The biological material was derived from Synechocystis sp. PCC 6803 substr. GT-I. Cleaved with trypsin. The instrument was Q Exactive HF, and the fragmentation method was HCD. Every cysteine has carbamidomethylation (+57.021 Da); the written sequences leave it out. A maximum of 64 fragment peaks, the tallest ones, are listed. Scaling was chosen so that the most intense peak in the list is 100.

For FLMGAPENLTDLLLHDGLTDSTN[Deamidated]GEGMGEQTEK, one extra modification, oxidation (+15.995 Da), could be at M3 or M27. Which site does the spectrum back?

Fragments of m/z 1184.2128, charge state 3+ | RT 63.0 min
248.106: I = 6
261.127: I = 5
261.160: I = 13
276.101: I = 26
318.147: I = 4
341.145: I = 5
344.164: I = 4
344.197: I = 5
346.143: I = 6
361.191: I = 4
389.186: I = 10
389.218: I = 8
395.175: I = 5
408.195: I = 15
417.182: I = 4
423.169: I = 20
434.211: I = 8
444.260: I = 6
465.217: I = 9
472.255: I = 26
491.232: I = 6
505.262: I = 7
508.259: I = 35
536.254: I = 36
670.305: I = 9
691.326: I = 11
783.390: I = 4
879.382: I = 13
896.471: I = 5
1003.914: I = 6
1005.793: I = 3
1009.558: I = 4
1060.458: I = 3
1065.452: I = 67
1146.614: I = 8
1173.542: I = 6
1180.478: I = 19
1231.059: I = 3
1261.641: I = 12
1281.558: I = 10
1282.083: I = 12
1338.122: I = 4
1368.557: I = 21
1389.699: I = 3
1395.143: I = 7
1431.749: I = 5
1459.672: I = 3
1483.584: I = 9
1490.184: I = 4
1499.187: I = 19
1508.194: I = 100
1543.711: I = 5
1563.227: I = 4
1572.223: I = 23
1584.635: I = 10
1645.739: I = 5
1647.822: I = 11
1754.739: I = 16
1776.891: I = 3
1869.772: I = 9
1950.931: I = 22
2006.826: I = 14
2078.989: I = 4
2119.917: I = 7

Answer: M3 (FLM[Oxidation]GAPENLTDLLLHDGLTDSTN[Deamidated]GEGMGEQTEK). For b5 at 536.254, y10 at 1065.452 and y28²⁺ at 1508.194, M3 gives a match and placement on M27 gives none.

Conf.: 0.99
Ions assigned: 261.127 int. LM[Oxidation]; 261.160 b2; 276.101 int. M[Oxidation]GA; 318.147 int. LM[Oxidation]G; 341.145 int. PEN; 344.197 b3-CH4SO; 389.186 int. LM[Oxidation]GA; 408.195 b3; 465.217 b4; 472.255 b5-CH4SO; 505.262 y4; 508.259 a5; 536.254 b5; 670.305 int. PENLTD; 691.326 y6; 879.382 y8; 1003.914 y19²⁺; 1060.458 y20²⁺; 1065.452 y10; 1173.542 y22²⁺; 1180.478 y11; 1231.059 y23²⁺; 1338.122 y25²⁺; 1368.557 y13; 1395.143 y26²⁺; 1459.672 y27²⁺; 1483.584 y14; 1499.187 y28-H2O²⁺; 1508.194 y28²⁺; 1543.711 y29²⁺; 1563.227 y30-H2O²⁺; 1572.223 y30²⁺; 1584.635 y15; 1645.739 y31²⁺; 1754.739 y17; 1869.772 y18; 2006.826 y19; 2119.917 y20